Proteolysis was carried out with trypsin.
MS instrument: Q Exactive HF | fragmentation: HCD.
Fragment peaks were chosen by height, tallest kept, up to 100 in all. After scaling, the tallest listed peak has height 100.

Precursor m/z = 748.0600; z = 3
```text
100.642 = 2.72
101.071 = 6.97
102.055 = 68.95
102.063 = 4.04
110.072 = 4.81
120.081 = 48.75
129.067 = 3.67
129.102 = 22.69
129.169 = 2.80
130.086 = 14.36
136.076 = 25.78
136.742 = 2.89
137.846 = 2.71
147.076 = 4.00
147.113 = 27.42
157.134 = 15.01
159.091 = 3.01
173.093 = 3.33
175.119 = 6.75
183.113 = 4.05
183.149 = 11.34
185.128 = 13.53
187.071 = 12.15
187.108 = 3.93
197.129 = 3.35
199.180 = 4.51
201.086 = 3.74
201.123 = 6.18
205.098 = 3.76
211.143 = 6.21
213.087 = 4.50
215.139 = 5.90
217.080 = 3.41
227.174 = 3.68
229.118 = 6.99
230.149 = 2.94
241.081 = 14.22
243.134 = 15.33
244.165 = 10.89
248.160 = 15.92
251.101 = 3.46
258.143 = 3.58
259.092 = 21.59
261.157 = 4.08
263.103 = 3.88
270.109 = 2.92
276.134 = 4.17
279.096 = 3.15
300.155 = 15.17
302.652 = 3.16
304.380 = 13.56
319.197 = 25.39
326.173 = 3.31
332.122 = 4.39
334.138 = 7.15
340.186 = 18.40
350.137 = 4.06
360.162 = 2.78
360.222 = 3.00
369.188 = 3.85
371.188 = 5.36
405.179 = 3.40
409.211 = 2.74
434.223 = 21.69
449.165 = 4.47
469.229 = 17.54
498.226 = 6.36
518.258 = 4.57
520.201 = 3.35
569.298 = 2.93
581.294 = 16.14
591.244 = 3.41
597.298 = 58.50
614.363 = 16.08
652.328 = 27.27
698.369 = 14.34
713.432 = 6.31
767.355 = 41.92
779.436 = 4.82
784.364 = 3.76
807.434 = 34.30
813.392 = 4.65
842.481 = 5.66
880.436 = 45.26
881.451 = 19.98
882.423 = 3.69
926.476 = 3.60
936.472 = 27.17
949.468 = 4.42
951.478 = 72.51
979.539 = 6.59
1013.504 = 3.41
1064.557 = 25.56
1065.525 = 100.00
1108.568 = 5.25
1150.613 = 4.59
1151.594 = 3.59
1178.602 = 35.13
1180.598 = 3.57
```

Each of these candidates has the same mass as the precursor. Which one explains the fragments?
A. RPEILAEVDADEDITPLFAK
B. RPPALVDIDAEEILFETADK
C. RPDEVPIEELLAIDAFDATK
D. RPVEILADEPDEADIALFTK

C = RPDEVPIEELLAIDAFDATK.

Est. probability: 0.99
Peaks accounted for:
imm. E 102.06
imm. F 120.08
y1-H2O 129.10
y1-NH3 130.09
y1 147.11
internal LA-CO 157.13
internal AT 173.09
internal PI-CO 183.15
internal LA 185.13
internal DA 187.07
internal VP 197.13
internal LL-CO 199.18
internal EV-CO 201.12
internal PI 211.14
internal PD 213.09
internal IE-CO 215.14
internal LL 227.17
internal EV 229.12
y2-H2O 230.15
internal EE-H2O 241.08
internal IE 243.13
y2 248.16
internal EE 259.09
internal FD 263.10
internal AID 300.16
y3 319.20
internal EVP 326.17
internal DAF 334.14
internal PIE 340.19
b3 369.19
internal AFDA 405.18
y4 434.22
internal DAFD 449.17
internal PIEE 469.23
b4 498.23
y5 581.29
b5 597.30
y6 652.33
y7 767.36
a7 779.44
b7 807.43
y8 880.44
b8 936.47
y9 951.48
y10 1064.56
b9 1065.53
a10 1150.61
b10 1178.60